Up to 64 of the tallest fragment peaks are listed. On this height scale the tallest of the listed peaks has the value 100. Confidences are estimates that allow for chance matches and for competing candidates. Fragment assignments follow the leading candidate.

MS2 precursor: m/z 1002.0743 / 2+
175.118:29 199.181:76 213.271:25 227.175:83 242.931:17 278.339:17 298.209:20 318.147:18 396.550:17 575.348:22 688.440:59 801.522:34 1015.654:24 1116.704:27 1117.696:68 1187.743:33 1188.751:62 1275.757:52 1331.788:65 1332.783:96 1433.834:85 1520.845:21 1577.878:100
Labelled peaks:
y1+ 175.118
a2+ 199.181
b2+ 227.175
b3+ 298.209
y5+ 575.348
y6+ 688.440
y7+ 801.522
y9+ 1015.654
y10+ 1116.704
y11+ 1187.743
y13+ 1331.788
y13+ isotope 1332.783
Possible sequences:
* LLAEGSTGSATTLIITSLVR: firm
Precursor error: +1.5 ppm
Explained intensity: 54%
Cleavages seen: 10 of 19
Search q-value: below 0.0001
Measured neutral mass: 2002.134 Da

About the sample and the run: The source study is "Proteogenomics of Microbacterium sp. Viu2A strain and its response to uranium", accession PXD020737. Taxonomy: Microbacterium sp. The sample: strain: Viu2A. Proteolytic enzyme: trypsin. Instrument: Q Exactive HF.